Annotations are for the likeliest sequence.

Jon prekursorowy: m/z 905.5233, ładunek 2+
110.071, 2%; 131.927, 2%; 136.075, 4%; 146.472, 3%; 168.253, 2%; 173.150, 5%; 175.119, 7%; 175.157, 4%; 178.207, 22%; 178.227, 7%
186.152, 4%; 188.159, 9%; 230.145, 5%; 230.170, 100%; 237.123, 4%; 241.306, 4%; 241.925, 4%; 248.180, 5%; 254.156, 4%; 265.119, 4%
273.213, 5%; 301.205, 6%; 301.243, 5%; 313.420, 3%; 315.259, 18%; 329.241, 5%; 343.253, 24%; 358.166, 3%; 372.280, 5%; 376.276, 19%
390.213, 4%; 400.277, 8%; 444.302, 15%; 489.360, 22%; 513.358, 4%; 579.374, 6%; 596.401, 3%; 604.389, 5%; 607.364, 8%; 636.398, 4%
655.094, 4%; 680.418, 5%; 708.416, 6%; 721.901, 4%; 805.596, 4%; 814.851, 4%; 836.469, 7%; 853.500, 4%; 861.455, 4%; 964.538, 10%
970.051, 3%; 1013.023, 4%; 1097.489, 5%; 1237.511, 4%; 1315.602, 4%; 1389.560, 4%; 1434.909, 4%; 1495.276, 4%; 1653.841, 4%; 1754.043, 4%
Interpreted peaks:
376.28: y1 +K(+229.16)
489.36: y2 +L
604.39: y3 +D
343.25: b1 +(+229.16)-L
444.30: b2 +T
607.36: b3 +Y
708.42: b4 +T
836.47: b5 +Q
964.54: b6 +Q
315.26: a1
579.37: a3
680.42: a4
136.08: Y immonium
230.17: intact tag
Call: (+229.16)-LTYTQQLEDLK(+229.16)
Certainty: confident
PTMs: a TMT 6/10/11-plex tag on the N-terminus and a TMT 6/10/11-plex tag on K11
Formula: C76[13C]8H138N16[15N]2O25
Error: +1.7 ppm
Matched intensity: 54%
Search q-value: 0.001
Protein: Myosin-7 (Myh7, Q91Z83)
Taxon: Mus musculus
Neutral mass: 1809.032 Da

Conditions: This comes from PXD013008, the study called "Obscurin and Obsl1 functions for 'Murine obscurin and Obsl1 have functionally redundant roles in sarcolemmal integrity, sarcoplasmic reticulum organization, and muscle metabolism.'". Sample from Mus musculus. Proteins were proteolysed with trypsin. The spectra come from LTQ Orbitrap Elite, and fragmentation was by HCD.